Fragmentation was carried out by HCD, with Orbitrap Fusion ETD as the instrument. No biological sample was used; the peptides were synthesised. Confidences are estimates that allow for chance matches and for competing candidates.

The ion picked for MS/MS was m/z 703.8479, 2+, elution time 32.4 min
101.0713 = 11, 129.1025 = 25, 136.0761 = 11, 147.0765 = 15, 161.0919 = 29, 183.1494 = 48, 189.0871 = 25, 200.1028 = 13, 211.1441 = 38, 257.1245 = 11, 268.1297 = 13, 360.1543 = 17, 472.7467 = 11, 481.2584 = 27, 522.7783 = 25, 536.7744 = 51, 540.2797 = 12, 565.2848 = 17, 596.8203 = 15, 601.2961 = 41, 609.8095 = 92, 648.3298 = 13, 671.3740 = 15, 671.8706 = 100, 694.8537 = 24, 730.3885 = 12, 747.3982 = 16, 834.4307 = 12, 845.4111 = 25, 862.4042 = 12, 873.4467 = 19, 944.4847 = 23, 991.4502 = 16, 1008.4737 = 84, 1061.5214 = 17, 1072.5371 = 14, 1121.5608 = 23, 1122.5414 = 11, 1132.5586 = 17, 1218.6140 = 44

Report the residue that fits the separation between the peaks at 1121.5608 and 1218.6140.
gap=97.0532; residue=proline (P); residue mass=97.0528

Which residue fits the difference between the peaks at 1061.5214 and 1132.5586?
Subtraction gives 71.0372, which matches the residue mass of alanine (A) (71.0371).

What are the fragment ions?
y2 +GA 147.0765, y7 730.3885, y8 +D 845.4111, y9 +Y 1008.4737, y10 +L 1121.5608, y11 +P 1218.6140, y11^2+ 609.8095, b2 +TS 189.0871, b9 1061.5214, b10 +A 1132.5586, y3-H2O 257.1245, y9-NH3 991.4502, y11-NH3^2+ 601.2961, b3-H2O 268.1297, a2 161.0919, int. PL-CO 183.1494, int. AQ 200.1028, int. PL 211.1441, Q immonium 101.0713, Y immonium 136.0761

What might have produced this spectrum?
TSPLYDRLDAQGA
Conf.: 99%

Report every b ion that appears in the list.
b2, b9 and b10.